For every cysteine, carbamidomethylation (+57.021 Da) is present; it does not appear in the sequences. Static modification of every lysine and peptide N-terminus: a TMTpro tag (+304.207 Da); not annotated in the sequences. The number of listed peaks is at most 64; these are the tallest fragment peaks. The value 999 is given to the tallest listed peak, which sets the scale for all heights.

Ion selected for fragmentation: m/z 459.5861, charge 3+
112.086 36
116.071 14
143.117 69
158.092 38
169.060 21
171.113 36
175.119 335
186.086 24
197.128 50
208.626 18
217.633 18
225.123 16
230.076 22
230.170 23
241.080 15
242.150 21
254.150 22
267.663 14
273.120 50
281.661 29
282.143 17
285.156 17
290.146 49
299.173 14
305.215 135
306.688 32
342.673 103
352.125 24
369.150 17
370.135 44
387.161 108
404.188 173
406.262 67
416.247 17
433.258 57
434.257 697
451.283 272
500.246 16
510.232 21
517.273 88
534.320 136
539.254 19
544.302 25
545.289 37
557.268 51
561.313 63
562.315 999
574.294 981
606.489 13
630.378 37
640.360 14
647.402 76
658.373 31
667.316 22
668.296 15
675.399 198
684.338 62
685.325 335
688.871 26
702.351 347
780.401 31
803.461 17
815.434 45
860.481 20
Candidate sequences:
1) EQLQGLNDR, probability 99%
Modified residues: only the fixed ones
Formula: C51[13C]7H98N16[15N]2O20
Monoisotopic mass: 1375.7380 Da
Precursor error: -1.1 ppm
Cleavages seen: 8 of 8
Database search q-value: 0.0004
Precursor neutral mass: 1375.736 Da
Order not shown by the fragments: none
Peaks accounted for: 175.12 -> y1+ | 290.15 -> y2+ | 404.19 -> y3+ | 517.27 -> y4+ | 574.29 -> y5+ | 702.35 -> y6+ | 815.43 -> y7+ | 434.26 -> b1+ | 562.32 -> b2+ | 675.40 -> b3+ | 803.46 -> b4+ | 860.48 -> b5+ | 158.09 -> y1-NH3+ | 273.12 -> y2-NH3+ | 387.16 -> y3-NH3+ | 500.25 -> y4-NH3+ | 557.27 -> y5-NH3+ | 684.34 -> y6-H2O+ | 685.33 -> y6-NH3+ | 342.67 -> y6-H2O++ | 544.30 -> b2-H2O+ | 545.29 -> b2-NH3+ | 658.37 -> b3-NH3+ | 406.26 -> a1+ | 534.32 -> a2+ | 647.40 -> a3+ | 688.87 -> precursor++ | 143.12 -> internal GL-CO | 171.11 -> internal GL | 186.09 -> internal QG | 230.08 -> internal ND | 242.15 -> internal QL | 285.16 -> internal GLN | 299.17 -> internal LQG | 112.09 -> Imm-R-NH3 | 305.22 -> intact tag

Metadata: Sample: Homo sapiens. Conditions of this sample: run type: fraction series; material: spinal cord tissue; extract: high-pH reversed-phase peptide fraction; fraction: 49. Proteolytic enzyme: trypsin. Fragment spectra were generated by HCD and measured on Orbitrap Astral.